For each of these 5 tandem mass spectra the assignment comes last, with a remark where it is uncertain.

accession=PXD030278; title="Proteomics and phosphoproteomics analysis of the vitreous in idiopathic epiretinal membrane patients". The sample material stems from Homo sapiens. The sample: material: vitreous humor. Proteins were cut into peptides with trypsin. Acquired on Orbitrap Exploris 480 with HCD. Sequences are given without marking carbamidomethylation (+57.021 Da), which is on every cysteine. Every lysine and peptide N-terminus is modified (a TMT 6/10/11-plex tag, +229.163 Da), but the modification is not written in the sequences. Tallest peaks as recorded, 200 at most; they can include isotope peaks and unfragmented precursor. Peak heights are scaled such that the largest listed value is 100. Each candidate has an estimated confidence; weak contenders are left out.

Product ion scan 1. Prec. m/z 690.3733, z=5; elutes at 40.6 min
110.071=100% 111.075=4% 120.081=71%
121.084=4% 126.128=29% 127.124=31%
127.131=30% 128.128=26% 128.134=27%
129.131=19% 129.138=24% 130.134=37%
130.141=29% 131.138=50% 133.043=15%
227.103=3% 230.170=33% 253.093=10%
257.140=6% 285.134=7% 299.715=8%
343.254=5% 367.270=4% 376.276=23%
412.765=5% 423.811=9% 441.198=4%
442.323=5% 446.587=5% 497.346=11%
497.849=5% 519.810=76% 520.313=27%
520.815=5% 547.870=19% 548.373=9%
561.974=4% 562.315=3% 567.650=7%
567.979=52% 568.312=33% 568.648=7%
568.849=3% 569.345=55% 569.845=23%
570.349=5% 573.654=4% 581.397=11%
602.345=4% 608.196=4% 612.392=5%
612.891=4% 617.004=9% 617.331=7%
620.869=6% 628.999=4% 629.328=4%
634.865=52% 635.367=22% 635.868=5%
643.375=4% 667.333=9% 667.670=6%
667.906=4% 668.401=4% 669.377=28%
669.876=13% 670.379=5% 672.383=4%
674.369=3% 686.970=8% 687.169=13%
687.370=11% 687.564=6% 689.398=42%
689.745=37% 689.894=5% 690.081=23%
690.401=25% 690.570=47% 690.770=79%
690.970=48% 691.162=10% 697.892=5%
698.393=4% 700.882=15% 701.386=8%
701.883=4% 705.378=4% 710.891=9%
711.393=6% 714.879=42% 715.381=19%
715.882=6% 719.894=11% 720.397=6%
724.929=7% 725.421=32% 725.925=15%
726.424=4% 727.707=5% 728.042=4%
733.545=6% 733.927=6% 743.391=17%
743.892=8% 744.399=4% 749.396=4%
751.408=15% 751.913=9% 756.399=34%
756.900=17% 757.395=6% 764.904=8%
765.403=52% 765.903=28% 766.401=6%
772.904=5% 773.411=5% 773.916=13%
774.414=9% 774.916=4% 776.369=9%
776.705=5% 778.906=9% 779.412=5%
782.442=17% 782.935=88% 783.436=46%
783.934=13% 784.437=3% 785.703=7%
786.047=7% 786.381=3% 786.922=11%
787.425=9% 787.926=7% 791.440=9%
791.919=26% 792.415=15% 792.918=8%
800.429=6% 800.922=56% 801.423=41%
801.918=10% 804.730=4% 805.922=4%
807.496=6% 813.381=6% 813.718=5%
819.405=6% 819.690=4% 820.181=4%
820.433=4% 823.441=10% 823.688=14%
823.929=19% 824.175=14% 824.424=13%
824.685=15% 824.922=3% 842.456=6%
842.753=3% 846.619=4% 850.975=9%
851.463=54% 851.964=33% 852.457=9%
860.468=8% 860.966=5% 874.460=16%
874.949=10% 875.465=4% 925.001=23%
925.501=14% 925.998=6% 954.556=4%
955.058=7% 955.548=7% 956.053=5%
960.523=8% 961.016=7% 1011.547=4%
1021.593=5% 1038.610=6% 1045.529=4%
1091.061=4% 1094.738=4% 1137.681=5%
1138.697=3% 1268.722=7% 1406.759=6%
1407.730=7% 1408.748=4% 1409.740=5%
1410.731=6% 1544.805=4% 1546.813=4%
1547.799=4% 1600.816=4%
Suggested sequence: LVRPEVDVMCTAFHDNE[-18.0106]ETFLKK [toss-up, 55%]; LVRPEVDVMCTAFHD[-18.0106]NEETFLKK [long shot, 20%]; LVRPEVDVMCTAFHDNEE[-18.0106]TFLKK [long shot, 10%]
Positional isomers that this scan does not fully resolve.
From protein: Albumin (ALB, P02768)
Observed mass: 3446.830 Da
Peak annotations, taking the likeliest candidate:
- y1+ +K, 376.276
- y2++ +K, 367.270
- y3+ +L, 846.619
- y3++, 423.811
- y4++ +F, 497.346
- y5+ +T, 1094.738
- y5++, 547.870
- y6++ +E, 612.392
- y7++ +E[-18.0106], 667.906
- y8++ +N, 724.929
- y9++ +D, 782.442
- y10++ +H, 850.975
- y10+++, 567.650
- b1+ +L, 343.254
- b2+ +V, 442.323
- b3++ +R, 299.715
- b5++ +PE, 412.765
- b7+ +VD, 1038.610
- b7++, 519.810
- b8+ +V, 1137.681
- b8++, 569.345
- b9+ +M, 1268.722
- b9++, 634.865
- b10++ +C, 714.879
- b11++ +T, 765.403
- b12++ +A, 800.922
- b13++ +F, 874.460
- b14+++ +H, 628.999
- b15+++ +D, 667.333
- y10-NH3++, 842.456
- b3-NH3+, 581.397
- b5-NH3+, 807.496
- b7-NH3+, 1021.593
- b10-H2O+, 1410.731
- b11-H2O++, 756.399
- b12-H2O++, 791.919
- p-NH3^5, 686.970
- internal PE, 227.103
- internal HD, 253.093
- internal FH-CO, 257.140
- internal FH, 285.134
- internal PEVD, 441.198
- immonium H, 110.071
- immonium F, 120.081
- immonium C(cam), 133.043
- intact tag, 230.170
- reporter ion, 126.128
- reporter ion, 127.124
- reporter ion, 127.131
- reporter ion, 128.128
- reporter ion, 128.134
- reporter ion, 129.131
- reporter ion, 129.138
- reporter ion, 130.134
- reporter ion, 130.141
- reporter ion, 131.138
- immonium H isotope, 111.075
- immonium F isotope, 121.084
- y4++ isotope, 497.849
- b7++ isotope, 520.313
- b7++ 2nd isotope, 520.815
- y5++ isotope, 548.373
- b8++ isotope, 569.845
- b8++ 2nd isotope, 570.349
- y6++ isotope, 612.891
- b14+++ isotope, 629.328
- b9++ isotope, 635.367
- b9++ 2nd isotope, 635.868
- b15+++ isotope, 667.670
- p-NH3^5 isotope, 687.169
- p-NH3^5 2nd isotope, 687.370
- p-NH3^5 3rd isotope, 687.564
- b10++ isotope, 715.381
- b10++ 2nd isotope, 715.882
- b11-H2O++ isotope, 756.900
- b11-H2O++ 2nd isotope, 757.395
- b11++ isotope, 765.903
- b11++ 2nd isotope, 766.401
- b12-H2O++ isotope, 792.415
- b12-H2O++ 2nd isotope, 792.918
- b12++ isotope, 801.423
- b12++ 2nd isotope, 801.918

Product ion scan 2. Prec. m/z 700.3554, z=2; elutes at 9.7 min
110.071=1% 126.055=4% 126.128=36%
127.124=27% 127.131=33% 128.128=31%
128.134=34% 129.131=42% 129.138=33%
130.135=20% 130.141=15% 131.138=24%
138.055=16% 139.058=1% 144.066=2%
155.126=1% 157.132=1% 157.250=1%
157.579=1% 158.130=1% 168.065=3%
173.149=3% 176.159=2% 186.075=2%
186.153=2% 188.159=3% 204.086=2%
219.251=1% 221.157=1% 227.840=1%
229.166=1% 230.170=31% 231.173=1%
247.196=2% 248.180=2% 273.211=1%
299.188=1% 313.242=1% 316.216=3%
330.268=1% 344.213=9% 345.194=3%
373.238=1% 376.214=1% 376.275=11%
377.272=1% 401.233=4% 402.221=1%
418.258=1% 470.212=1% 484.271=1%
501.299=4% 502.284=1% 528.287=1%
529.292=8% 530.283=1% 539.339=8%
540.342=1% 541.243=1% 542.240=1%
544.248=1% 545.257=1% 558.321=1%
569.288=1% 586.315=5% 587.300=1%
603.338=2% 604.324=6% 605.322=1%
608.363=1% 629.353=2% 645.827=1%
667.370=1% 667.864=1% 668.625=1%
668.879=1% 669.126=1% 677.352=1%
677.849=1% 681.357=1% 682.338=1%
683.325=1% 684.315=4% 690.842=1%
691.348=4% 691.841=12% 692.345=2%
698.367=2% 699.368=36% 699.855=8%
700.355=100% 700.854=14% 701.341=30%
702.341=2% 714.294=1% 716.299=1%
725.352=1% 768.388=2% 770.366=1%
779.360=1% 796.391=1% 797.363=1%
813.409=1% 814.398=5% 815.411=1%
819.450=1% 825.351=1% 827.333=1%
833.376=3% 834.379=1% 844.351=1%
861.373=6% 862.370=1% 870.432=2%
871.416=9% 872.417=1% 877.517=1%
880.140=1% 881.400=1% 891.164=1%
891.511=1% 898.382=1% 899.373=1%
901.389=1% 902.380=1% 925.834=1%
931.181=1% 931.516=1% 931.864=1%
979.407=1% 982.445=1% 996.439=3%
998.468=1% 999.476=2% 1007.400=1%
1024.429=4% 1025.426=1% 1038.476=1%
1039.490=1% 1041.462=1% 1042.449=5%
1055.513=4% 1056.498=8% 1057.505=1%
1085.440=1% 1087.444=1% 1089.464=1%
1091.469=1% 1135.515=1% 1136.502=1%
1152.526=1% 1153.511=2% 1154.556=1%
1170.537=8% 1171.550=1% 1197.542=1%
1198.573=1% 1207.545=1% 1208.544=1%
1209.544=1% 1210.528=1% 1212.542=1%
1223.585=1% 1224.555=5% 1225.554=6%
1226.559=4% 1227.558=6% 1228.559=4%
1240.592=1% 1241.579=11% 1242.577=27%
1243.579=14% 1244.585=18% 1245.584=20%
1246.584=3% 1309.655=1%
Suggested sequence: NGQGN[+0.9840]CYK [very likely, 95%]
PTMs: deamidation on N5
From protein: Ribonuclease pancreatic (RNASE1, P07998)
Observed mass: 1398.696 Da
Peak annotations:
- y1+ +K, 376.275
- y2+ +Y, 539.339
- y4+ +N[+0.9840]C, 814.398
- y5+ +G, 871.416
- y6+ +Q, 999.476
- y7+ +G, 1056.498
- b1+ +N, 344.213
- b2+ +G, 401.233
- b3+ +Q, 529.292
- b4+ +G, 586.315
- b6+ +N[+0.9840]C, 861.373
- b7+ +Y, 1024.429
- y3-H2O+, 681.357
- y3-NH3+, 682.338
- y4-H2O+, 796.391
- y4-NH3+, 797.363
- y6-NH3+, 982.445
- b4-NH3+, 569.288
- b5-H2O+, 683.325
- b5-NH3+, 684.315
- b6-NH3+, 844.351
- b7-NH3+, 1007.400
- a1+, 316.216
- a2+, 373.238
- a3+, 501.299
- a4+, 558.321
- a6+, 833.376
- a7+, 996.439
- p-H2O++, 691.348
- p-NH3++, 691.841
- p++, 700.355
- intact tag, 230.170
- reporter ion, 126.128
- reporter ion, 127.124
- reporter ion, 127.131
- reporter ion, 128.128
- reporter ion, 128.134
- reporter ion, 129.131
- reporter ion, 129.138
- reporter ion, 130.135
- reporter ion, 130.141
- reporter ion, 131.138
- intact tag isotope, 231.173
- y2+ isotope, 540.342
- p-NH3++ isotope, 692.345
- p++ isotope, 700.854
- a6+ isotope, 834.379
- b6+ isotope, 862.370
- y5+ isotope, 872.417
- b7+ isotope, 1025.426
- y7+ isotope, 1057.505

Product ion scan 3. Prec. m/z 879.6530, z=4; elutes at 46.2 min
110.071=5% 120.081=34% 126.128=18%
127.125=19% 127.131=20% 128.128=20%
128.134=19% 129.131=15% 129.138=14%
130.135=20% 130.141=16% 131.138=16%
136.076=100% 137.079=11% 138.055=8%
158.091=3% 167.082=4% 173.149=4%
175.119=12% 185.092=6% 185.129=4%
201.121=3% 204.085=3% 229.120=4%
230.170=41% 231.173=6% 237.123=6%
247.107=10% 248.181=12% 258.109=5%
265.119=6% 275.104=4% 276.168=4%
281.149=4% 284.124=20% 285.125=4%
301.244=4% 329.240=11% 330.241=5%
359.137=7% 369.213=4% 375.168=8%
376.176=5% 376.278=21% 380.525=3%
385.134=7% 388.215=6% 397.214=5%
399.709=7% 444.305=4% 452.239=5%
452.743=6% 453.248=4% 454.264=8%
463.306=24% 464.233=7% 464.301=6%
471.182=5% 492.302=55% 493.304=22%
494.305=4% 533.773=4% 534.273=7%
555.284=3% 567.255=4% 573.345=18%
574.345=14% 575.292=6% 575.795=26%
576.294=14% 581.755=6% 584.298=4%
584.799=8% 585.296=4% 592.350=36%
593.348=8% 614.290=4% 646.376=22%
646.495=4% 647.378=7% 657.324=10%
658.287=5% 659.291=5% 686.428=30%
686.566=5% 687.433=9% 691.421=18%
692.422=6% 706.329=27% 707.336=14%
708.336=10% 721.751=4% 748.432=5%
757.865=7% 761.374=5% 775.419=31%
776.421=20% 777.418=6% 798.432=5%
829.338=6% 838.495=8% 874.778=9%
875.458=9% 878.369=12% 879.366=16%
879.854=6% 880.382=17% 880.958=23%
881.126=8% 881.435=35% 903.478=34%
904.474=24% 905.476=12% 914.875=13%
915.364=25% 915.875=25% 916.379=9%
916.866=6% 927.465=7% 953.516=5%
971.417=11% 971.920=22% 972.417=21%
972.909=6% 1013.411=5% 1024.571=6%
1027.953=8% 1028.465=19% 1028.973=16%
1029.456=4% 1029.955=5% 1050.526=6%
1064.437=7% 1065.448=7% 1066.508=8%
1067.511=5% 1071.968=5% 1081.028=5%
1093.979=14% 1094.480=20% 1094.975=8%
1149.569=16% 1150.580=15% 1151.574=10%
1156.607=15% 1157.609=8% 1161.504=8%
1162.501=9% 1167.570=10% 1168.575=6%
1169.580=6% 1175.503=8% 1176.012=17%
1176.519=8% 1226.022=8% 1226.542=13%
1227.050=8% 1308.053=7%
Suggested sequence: VYPGEQYTYMLLATEEQSPGEGDGNCVTR + a sodium ion in place of a proton (+21.982 Da) (site open) [very likely, 90%]
From protein: Ceruloplasmin (CP, P00450)
Observed mass: 3514.583 Da
Peak annotations:
- y1+ +R, 175.119
- y2+ +T, 276.168
- y6+, 706.329
- y10+, 1064.437
- y11+ +P, 1161.504
- y17++, 914.875
- y18++ +L, 971.417
- y19++ +L, 1027.953
- b1+ +V, 329.240
- b2+ +Y, 492.302
- b4+ +PG, 646.376
- b5+ +E, 775.419
- b6+ +Q, 903.478
- y1-NH3+, 158.091
- b8-H2O+, 1149.569
- a1+, 301.244
- a2+, 464.301
- internal PGE, 284.124
- immonium Y, 136.076
- intact tag, 230.170
- reporter ion, 126.128
- reporter ion, 127.125
- reporter ion, 127.131
- reporter ion, 128.128
- reporter ion, 128.134
- reporter ion, 129.131
- reporter ion, 129.138
- reporter ion, 130.135
- reporter ion, 130.141
- reporter ion, 131.138
- immonium Y isotope, 137.079
- intact tag isotope, 231.173
- internal PGE isotope, 285.125
- b1+ isotope, 330.241
- b2+ isotope, 493.304
- b2+ 2nd isotope, 494.305
- b4+ isotope, 647.378
- y6+ isotope, 707.336
- y6+ 2nd isotope, 708.336
- b5+ isotope, 776.421
- b5+ 2nd isotope, 777.418
- b6+ isotope, 904.474
- b6+ 2nd isotope, 905.476
- y18++ isotope, 971.920
- y18++ 2nd isotope, 972.417
- y10+ isotope, 1065.448
- b8-H2O+ isotope, 1150.580
- b8-H2O+ 2nd isotope, 1151.574
- y11+ isotope, 1162.501

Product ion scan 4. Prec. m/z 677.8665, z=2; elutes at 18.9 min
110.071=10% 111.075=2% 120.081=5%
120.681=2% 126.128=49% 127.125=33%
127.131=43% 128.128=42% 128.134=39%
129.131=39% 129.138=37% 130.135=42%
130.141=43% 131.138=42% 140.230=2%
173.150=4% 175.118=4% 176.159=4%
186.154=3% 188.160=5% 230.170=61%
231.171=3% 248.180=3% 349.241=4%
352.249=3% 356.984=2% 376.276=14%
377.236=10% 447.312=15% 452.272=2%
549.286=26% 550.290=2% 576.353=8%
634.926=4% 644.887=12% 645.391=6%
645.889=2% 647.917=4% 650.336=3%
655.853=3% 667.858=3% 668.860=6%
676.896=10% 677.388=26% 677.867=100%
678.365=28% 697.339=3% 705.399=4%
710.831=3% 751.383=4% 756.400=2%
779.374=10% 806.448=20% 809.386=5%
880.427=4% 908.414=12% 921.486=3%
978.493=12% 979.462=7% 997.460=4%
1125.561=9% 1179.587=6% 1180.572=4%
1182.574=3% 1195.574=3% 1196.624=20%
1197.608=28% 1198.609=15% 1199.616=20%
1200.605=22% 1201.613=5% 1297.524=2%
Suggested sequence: FGDTEEAK [near certain, 99%]
PTMs: only the fixed ones
From protein: Alpha-1-antitrypsin (SERPINA1, P01009)
Observed mass: 1353.718 Da
Cleavage: one end was not made by the enzyme
Peak annotations:
- y1+ +K, 376.276
- y2+ +A, 447.312
- y3+ +E, 576.353
- y4+ +E, 705.399
- y5+ +T, 806.448
- y6+ +D, 921.486
- y7+ +G, 978.493
- b1+ +F, 377.236
- b3+ +GD, 549.286
- b4+ +T, 650.336
- b5+ +E, 779.374
- b6+ +E, 908.414
- b7+ +A, 979.462
- a1+, 349.241
- a5+, 751.383
- a6+, 880.427
- p-H2O++, 668.860
- p++, 677.867
- immonium F, 120.081
- intact tag, 230.170
- reporter ion, 126.128
- reporter ion, 127.125
- reporter ion, 127.131
- reporter ion, 128.128
- reporter ion, 128.134
- reporter ion, 129.131
- reporter ion, 129.138
- reporter ion, 130.135
- reporter ion, 130.141
- reporter ion, 131.138
- intact tag isotope, 231.171
- b3+ isotope, 550.290
- p++ isotope, 678.365

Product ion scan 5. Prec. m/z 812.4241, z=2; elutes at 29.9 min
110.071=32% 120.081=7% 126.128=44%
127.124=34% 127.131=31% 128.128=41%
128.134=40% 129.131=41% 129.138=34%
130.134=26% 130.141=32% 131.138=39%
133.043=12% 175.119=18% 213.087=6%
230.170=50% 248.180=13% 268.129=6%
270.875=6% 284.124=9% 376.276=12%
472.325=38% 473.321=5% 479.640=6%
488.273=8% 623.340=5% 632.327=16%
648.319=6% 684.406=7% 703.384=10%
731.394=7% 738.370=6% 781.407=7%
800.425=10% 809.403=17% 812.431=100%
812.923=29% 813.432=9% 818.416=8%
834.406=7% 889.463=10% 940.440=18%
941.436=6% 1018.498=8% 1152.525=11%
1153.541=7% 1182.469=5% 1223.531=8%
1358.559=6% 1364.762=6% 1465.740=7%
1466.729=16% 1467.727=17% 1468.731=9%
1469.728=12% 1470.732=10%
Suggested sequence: GSGGYSAMPDAIIR [likely, 80%]
Observed mass: 1622.834 Da
Peak annotations:
- y1+ +R, 175.119
- y4+ +AII, 472.325
- y6+ +PD, 684.406
- b4+, 488.273
- b6+ +YS, 738.370
- b7+ +A, 809.403
- b8+ +M, 940.440
- b10+ +PD, 1152.525
- a7+, 781.407
- internal PDA, 284.124
- intact tag, 230.170
- reporter ion, 126.128
- reporter ion, 127.124
- reporter ion, 127.131
- reporter ion, 128.128
- reporter ion, 128.134
- reporter ion, 129.131
- reporter ion, 129.138
- reporter ion, 130.134
- reporter ion, 130.141
- reporter ion, 131.138
- b8+ isotope, 941.436